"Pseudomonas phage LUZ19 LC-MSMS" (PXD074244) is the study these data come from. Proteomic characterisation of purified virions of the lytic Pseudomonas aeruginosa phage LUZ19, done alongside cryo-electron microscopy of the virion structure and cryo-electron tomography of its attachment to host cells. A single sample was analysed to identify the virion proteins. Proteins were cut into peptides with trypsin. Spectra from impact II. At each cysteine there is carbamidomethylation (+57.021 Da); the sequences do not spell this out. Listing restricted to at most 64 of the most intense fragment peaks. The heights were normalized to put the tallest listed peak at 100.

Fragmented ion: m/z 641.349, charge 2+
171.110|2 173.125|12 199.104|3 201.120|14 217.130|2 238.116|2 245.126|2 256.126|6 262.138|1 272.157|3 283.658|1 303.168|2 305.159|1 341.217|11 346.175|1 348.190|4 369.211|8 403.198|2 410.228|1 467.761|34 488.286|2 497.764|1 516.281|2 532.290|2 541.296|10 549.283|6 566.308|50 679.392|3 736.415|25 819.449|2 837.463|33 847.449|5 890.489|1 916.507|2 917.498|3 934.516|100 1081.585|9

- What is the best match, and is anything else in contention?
  SLFPTGIPFFR
Confidence: near certain
Lower-ranked matches: none in contention

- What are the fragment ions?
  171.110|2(unassigned) 173.125|12(unassigned) 199.104|3(unassigned) 201.120|14(unassigned) 217.130|2(unassigned) 238.116|2(unassigned) 245.126|2(unassigned) 256.126|6(unassigned) 262.138|1(unassigned) 272.157|3(unassigned) 283.658|1(unassigned) 303.168|2(unassigned) 305.159|1(y2-NH3) 341.217|11(unassigned) 346.175|1(FPT internal) 348.190|4(b3) 369.211|8(PTGI internal) 403.198|2(FPTG internal) 410.228|1(y7-H2O^2) 467.761|34(y8^2) 488.286|2(unassigned) 497.764|1(unassigned) 516.281|2(unassigned) 532.290|2(y9-H2O^2) 541.296|10(y9^2) 549.283|6(y4-NH3) 566.308|50(y4) 679.392|3(y5) 736.415|25(y6) 819.449|2(y7-H2O) 837.463|33(y7) 847.449|5(unassigned) 890.489|1(unassigned) 916.507|2(y8-H2O) 917.498|3(y8-NH3) 934.516|100(y8) 1081.585|9(y9)

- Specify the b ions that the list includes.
  b3.

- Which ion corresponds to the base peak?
  m/z: 934.516 | Ion: y8 | Description: the last 8 residues (PTGIPFFR), charge 1+